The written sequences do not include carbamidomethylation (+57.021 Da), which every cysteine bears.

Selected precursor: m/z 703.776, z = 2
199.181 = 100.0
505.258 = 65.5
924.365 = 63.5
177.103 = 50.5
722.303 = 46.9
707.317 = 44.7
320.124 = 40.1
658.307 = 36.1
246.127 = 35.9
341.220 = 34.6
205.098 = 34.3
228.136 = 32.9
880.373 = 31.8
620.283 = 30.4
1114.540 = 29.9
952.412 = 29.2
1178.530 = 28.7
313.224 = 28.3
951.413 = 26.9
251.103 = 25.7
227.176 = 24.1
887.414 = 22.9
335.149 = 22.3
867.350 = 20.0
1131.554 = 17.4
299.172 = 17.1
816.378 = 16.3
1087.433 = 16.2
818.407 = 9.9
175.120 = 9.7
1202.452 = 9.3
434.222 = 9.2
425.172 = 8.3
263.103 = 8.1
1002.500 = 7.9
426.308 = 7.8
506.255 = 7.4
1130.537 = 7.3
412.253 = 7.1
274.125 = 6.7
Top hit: GFDYGCSDAVCR
Estimated probability: 99%
PTMs: only the fixed ones
Formula: C57H83N17O21S2
Monoisotopic mass: 1405.5391 Da
Explained intensity: 40%
Bonds covered: 10 of 11
Measured neutral mass: 1405.537 Da
Stretches of unproven order: G1-F2
Marked peaks: {"y(4)": 505.258, "y(8)": 924.365, "a(2)": 177.103, "y(6)": 707.317, "b(3)": 320.124, "b(2)": 205.098, "y(5)": 620.283, "y(2)": 335.149, "y(7)": 867.350, "y(9)": 1087.433, "y(1)": 175.120, "y(10)": 1202.452, "y(3)": 434.222, "y(7)-H2O²⁺": 425.172}
Probable second peptide in the scan: IIGGIAGTPM(+15.99)EDSK [z=2] - b(2) 227.176, b(4) 341.220, y(6) 722.303, y(8) 880.373, y(9) 951.413

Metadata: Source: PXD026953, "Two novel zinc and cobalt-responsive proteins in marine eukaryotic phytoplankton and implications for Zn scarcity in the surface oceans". Log-phase biomass pooled from duplicate cultures; SDS/HEPES lysis, DTT/iodoacetamide, magnetic bead (SP3-like) cleanup, overnight trypsin digestion; reverse-phase LC-MS/MS on a Q Exactive, technical triplicate injections, spectral counting. Experimental condition: organism: Thalassiosira pseudonana; strain: CCMP1335; material: whole cells; treatment: cobalt added (no zinc); time: log phase; medium: EDTA-buffered trace metal seawater medium. For digestion, trypsin was used. MS used: Q Exactive.